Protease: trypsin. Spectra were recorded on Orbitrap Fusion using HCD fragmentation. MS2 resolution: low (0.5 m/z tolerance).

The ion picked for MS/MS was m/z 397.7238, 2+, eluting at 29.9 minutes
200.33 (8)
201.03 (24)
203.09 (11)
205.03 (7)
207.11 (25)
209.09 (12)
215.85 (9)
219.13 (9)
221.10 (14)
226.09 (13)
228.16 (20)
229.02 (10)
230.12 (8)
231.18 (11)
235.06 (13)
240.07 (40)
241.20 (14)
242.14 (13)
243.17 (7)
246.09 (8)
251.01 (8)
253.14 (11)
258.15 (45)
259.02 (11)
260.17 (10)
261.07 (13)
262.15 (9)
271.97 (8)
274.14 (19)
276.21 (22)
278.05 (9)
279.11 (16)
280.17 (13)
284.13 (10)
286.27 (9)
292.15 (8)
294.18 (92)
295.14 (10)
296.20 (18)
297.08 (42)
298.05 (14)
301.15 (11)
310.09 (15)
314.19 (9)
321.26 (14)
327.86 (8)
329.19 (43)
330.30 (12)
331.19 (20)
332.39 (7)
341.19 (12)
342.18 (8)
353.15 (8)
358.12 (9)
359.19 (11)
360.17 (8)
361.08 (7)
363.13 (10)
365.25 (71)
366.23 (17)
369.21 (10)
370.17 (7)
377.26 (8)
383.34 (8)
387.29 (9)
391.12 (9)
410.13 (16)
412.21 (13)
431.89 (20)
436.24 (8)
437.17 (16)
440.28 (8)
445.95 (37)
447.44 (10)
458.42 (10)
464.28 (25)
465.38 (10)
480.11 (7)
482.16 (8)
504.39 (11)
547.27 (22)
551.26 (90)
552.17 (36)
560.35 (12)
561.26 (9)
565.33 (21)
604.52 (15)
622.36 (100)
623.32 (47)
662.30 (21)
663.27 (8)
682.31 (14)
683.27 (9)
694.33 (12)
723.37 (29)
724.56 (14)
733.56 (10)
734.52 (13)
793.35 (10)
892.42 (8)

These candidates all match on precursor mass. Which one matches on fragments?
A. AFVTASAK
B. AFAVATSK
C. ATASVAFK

Answer: C, ATASVAFK. Match counts for b and y ions: 2 for A, 4 for B and 8 for C.

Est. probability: 99%
Peak identities: 294.18: y2 | 365.25: y3 | 464.28: y4 | 551.26: y5 | 622.36: y6 | 723.37: y7 | 331.19: b4 | 353.15: y7-H2O(2+) | 226.09: b3-H2O | 412.21: b5-H2O | 276.21: y2-H2O or y5(2+) | 366.23: y3 13C | 465.38: y4 13C | 552.17: y5 13C | 623.32: y6 13C | 724.56: y7 13C